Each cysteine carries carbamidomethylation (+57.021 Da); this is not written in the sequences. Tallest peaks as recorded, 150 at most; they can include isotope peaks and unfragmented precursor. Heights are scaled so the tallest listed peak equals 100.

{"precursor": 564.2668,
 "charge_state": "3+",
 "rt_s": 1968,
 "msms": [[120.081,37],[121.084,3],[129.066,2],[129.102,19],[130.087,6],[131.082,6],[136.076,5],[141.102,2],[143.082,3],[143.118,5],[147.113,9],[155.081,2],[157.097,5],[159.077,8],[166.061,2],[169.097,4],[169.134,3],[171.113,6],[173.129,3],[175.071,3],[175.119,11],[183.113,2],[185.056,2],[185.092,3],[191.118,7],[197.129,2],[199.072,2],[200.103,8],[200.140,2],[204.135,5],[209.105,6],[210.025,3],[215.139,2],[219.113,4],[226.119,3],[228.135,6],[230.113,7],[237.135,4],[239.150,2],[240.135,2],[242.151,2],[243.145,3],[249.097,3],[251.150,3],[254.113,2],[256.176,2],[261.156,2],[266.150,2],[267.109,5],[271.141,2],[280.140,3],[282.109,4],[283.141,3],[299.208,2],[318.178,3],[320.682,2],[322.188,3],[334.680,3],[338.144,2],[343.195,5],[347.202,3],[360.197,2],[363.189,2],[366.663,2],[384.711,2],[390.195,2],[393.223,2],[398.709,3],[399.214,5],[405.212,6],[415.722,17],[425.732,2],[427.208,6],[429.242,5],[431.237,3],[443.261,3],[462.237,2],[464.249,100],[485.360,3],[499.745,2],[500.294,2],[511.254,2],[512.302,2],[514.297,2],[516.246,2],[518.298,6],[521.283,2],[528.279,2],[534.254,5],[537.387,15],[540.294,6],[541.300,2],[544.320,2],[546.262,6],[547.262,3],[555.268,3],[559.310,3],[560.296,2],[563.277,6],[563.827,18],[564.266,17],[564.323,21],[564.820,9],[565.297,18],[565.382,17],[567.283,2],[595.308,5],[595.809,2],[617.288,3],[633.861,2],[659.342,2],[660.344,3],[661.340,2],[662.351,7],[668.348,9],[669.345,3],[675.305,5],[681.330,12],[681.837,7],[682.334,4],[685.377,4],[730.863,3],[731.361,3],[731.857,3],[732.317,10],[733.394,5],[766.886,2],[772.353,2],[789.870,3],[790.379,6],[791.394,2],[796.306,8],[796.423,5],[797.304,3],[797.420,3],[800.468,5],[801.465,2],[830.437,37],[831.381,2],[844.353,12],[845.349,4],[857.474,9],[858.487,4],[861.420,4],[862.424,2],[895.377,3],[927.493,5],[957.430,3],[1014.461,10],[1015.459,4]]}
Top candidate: FAAHIQQVDM[+15.9949]ESNGK [99%]
Theoretical neutral mass: 1689.7781 Da | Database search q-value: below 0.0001 | From protein: Glucose-6-phosphate isomerase (Esi_0060_0128, D8LQV8) | Measured neutral mass: 1689.779 Da
Fragment matches: 120.08 (Imm-F) | 129.10 (y1-H2O) | 564.27 (parent³⁺) | 732.32 (y7-CH4SO) | 147.11 (y1) | 668.35 (b6) | 796.31 (y7) | 191.12 (a2) | 540.29 (b5) | 427.21 (b4) | 405.21 (y4) | 130.09 (y1-NH3) | 796.42 (b7) | 534.25 (y5) | 399.21 (a4) | 204.14 (y2) | 219.11 (b2) | 895.38 (y8) | 797.42 (b7 M+1) | 398.71 (b7²⁺) | 318.18 (y3) | 121.08 (Imm-F M+1) | 334.68 (b6²⁺) | 617.29 (y6-CH4SO) | 797.30 (y7 M+1) | 831.38 (y8-CH4SO) | 516.25 (y5-H2O) | 772.35 (y14²⁺) | 512.30 (a5) | 390.20 (b7-NH3²⁺) | 541.30 (b5 M+1)

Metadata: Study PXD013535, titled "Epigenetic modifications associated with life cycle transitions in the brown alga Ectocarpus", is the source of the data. Sample organism: Ectocarpus siliculosus. Experimental condition: strain: Ec32; material: histones from isolated nuclei; extract: acid-extracted histones, SDS-PAGE gel band, protease digest. Proteins were subjected to digestion with trypsin. Instrument and fragmentation method: Q Exactive HF-X, HCD.